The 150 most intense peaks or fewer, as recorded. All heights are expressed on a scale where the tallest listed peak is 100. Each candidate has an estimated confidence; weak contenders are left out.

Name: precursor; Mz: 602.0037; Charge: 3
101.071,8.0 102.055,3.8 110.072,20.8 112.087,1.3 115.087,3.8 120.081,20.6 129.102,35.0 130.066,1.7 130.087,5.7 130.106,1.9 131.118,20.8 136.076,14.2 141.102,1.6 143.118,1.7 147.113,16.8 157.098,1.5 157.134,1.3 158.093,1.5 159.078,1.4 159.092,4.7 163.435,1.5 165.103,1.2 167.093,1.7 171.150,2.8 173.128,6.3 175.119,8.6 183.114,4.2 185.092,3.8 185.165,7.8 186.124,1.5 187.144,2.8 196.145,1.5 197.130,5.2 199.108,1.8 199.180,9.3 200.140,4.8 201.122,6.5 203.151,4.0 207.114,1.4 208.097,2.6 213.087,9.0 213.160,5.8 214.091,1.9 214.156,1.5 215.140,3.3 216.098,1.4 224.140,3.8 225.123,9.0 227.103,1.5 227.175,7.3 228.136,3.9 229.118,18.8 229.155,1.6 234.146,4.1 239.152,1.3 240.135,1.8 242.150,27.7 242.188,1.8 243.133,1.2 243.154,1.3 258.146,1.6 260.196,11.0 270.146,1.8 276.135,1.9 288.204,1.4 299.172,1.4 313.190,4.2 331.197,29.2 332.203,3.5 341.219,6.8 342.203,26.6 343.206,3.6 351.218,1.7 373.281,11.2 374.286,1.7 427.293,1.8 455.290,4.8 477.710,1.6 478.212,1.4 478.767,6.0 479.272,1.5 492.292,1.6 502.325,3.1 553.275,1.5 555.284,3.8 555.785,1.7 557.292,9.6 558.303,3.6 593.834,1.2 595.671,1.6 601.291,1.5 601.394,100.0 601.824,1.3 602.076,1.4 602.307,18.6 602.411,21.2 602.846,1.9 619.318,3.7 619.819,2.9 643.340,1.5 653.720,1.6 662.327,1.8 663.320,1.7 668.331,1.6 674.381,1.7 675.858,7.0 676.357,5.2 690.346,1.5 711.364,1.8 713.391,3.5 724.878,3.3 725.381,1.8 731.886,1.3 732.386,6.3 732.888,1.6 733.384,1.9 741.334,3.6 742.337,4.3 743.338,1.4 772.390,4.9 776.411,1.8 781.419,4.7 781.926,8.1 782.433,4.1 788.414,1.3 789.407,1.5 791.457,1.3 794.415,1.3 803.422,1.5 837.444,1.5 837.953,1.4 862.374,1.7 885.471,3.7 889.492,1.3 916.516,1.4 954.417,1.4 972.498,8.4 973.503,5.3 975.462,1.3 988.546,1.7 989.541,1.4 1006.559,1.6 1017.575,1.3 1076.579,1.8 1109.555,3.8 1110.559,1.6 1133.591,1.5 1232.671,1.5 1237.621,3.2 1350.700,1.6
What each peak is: 147.113 y1, 234.146 y2, 331.197 y3, 557.292 y5, 772.390 y7, 885.471 y8, 972.498 y9, 1109.555 y10, 555.284 y10(2+), 1237.621 y12, 619.318 y12(2+), 1350.700 y13, 675.858 y13(2+), 732.386 y14(2+), 781.926 y15(2+), 242.150 b2, 341.219 b3, 129.102 y1-18, 130.087 y1-17, 313.190 y3-18, 157.098 y3-18(2+), 270.146 y5-18(2+), 668.331 y6-17, 837.444 y16-17(2+), 224.140 b2-18, 225.123 b2-17, 214.156 a2, 101.071 immonium Q, 102.055 immonium E, 110.072 immonium H, 130.106 y1-18 isotope, 243.154 b2 isotope, 332.203 y3 isotope, 555.785 y10(2+) isotope, 619.819 y12(2+) isotope, 676.357 y13(2+) isotope, 732.888 y14(2+) isotope, 733.384 y14(2+) 2nd isotope, 782.433 y15(2+) isotope, 973.503 y9 isotope, 1110.559 y10 isotope
Possible sequences:
- LQVLLGAHSLSQPEPSK	99%
Molecular formula: C80H134N22O25 | Theoretical neutral mass: 1802.9890 Da | Explained intensity: 35% | Bond coverage: 12 of 16 | From protein: Complement factor D (CFD, P51779) | Position in protein: 77-93

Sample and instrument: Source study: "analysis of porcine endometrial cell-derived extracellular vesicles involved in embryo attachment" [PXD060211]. Taxonomy: Sus scrofa domesticus. The sample: strain: primary endometrial cells; material: extracellular vesicles from cell culture medium; medium: DMEM without fetal bovine serum. Proteolysis was carried out with trypsin. The instrument in this experiment was Q Exactive.